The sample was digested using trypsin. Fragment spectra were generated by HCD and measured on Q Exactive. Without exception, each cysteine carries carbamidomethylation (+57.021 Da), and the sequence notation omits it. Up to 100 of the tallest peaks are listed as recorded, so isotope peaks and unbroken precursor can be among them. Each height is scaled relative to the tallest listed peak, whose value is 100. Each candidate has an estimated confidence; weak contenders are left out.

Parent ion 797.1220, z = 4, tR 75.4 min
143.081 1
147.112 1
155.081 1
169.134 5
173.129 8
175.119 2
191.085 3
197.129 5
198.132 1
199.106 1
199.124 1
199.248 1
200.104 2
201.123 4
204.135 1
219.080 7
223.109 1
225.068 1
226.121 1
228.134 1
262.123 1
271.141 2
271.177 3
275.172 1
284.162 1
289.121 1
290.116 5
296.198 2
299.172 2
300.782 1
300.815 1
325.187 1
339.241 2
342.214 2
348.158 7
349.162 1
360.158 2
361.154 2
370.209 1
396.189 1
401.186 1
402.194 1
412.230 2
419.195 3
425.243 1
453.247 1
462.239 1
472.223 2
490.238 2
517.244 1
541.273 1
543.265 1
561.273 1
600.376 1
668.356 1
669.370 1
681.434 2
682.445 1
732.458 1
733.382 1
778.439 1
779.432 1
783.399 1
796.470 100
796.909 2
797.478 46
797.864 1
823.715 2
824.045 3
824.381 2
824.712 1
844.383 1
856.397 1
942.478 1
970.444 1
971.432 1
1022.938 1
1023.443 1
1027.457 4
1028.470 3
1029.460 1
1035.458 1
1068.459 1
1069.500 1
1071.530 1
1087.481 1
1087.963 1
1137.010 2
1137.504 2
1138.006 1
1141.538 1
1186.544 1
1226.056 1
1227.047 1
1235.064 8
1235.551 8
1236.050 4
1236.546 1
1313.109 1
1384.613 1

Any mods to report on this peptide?
Yes, record oxidation on M3.

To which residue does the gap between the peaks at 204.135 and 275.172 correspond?
gap=71.037; residue=alanine (A); residue mass=71.037

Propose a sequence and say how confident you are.
  SIM[+15.9949]AAAGVPVVEGYHGNDQSDECLKEHAGK (confidence 99%)

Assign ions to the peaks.
173.129 a2+ | 1235.064 y22++ | 219.080 int M[+15.9949]A | 348.158 b3+ | 169.134 int VP-CO | 197.129 int VP | 290.116 int M[+15.9949]AA | 201.123 b2+ | 824.045 y22+++ isotope | 419.195 b4+ | 191.085 int M[+15.9949]A-CO | 1137.504 y20++ isotope | 200.104 int AAG | 299.172 int AAGV | 271.141 y5++ | 824.381 y22+++ 2nd isotope | 823.715 y22+++ | 490.238 b5+ | 1137.010 y20++ | 472.223 b5-H2O+ | 412.230 y4+ | 296.198 int VPV | 361.154 int M[+15.9949]AAA | 1087.481 y19++ | 462.239 a5+ | 543.265 b6-H2O+ | 1023.443 y18++ isotope | 1022.938 y18++ | 425.243 int PVVE | 325.187 int AGVP | 147.112 y1+ | 541.273 y5+ | 1071.530 y9+ | 204.135 y2+ | 1226.056 y22-H2O++ | 275.172 y3+ | 228.134 int AGV | 143.081 int AA | 844.383 y15++ | 669.370 y6+ | 284.162 b3-CH4SO+ | 401.186 b4-H2O+ | 396.189 y10+++ | 1313.109 y24++ | 1186.544 y10+ | 1384.613 y12-NH3+ | 824.712 y22+++ 3rd isotope | 942.478 y8+ | 198.132 int VP isotope | 561.273 b6+ | 1138.006 y20++ 2nd isotope | 349.162 b3+ isotope

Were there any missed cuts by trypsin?
Cleavage was missed after K25, for a total of 1.

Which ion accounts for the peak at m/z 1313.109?
m/z 1313.109 is identified as y24++, representing the last 24 residues (GVPVVEGYHGNDQSDECLKEHAGK), charge 2+.

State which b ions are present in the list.
b2, b3, b4, b5 and b6.